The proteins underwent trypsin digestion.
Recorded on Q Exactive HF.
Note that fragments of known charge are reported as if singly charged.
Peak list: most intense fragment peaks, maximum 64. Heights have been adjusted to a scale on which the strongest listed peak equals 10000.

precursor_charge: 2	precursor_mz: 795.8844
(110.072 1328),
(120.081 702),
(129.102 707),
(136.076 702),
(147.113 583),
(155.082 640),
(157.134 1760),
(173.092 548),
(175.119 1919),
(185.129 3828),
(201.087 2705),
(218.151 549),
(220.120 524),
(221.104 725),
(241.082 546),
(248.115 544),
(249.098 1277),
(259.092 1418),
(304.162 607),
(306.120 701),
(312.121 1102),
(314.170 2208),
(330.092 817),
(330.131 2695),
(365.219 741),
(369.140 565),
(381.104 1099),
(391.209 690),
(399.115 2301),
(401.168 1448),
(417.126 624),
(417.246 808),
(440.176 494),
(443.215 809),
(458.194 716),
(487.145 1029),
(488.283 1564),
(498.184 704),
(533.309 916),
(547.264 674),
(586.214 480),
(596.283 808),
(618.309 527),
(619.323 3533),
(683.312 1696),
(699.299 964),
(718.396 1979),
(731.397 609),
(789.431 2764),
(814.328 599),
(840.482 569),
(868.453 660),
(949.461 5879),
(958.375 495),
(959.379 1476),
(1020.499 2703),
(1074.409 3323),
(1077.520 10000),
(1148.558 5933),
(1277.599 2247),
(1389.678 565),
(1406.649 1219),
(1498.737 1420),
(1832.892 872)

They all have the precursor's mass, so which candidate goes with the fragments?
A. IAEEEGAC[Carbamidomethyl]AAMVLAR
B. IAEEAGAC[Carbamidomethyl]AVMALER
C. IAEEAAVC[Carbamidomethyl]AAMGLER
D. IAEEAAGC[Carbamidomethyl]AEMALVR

Answer: B
Number of matched b and y ions: 7 for A, 16 for B, 10 for C and 11 for D.

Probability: 0.99
Peak labels: y1 = 175.119, y2 = 304.162, y3 = 417.246, y4 = 488.283, y5 = 619.323, y6 = 718.396, y7 = 789.431, y8 = 949.461, y9 = 1020.499, y10 = 1077.520, y11 = 1148.558, y12 = 1277.599, y13 = 1406.649, b2 = 185.129, b3 = 314.170, b4 = 443.215, a2 = 157.134, internal AE-CO = 173.092, internal AE = 201.087, internal EE-H2O = 241.082, internal EE = 259.092, internal AEE-H2O = 312.121, internal AEE = 330.131, internal AEEA = 401.168